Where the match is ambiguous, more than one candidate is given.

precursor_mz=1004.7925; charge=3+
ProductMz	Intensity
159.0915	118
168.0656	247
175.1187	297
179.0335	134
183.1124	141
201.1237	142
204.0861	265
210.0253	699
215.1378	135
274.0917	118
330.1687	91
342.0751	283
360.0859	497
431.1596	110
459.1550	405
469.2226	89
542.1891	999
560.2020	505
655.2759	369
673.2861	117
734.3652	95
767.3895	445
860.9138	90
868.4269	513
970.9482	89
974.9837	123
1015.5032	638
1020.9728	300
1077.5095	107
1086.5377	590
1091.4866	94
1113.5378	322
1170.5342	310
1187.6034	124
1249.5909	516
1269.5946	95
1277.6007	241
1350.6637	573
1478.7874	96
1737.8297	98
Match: C(pyrocam)SEVTLDAITSDDSGKTYAFTGQIYMR - moderate, 70%
Matched peaks:
  175.1187 y1
  183.1124 int. VT-H2O
  201.1237 int. VT
  215.1378 int. TL
  330.1687 int. EVT
  342.0751 b3-H2O
  360.0859 b3
  431.1596 a4
  459.1550 b4
  469.2226 y3
  542.1891 b5-H2O
  560.2020 b5
  655.2759 b6-H2O
  673.2861 b6
  767.3895 y6
  860.9138 y15-NH3++
  868.4269 y7
  1015.5032 y8
  1020.9728 y18++
  1077.5095 y19++
  1086.5377 y9
  1170.5342 y21++
  1249.5909 y10
  1277.6007 y23++
  1350.6637 y11
  1737.8297 y15

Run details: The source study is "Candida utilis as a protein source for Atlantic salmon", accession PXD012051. This sample is of Salmo salar origin. The sample: material: blood plasma. Proteolysis: trypsin. Instrument | Q Exactive.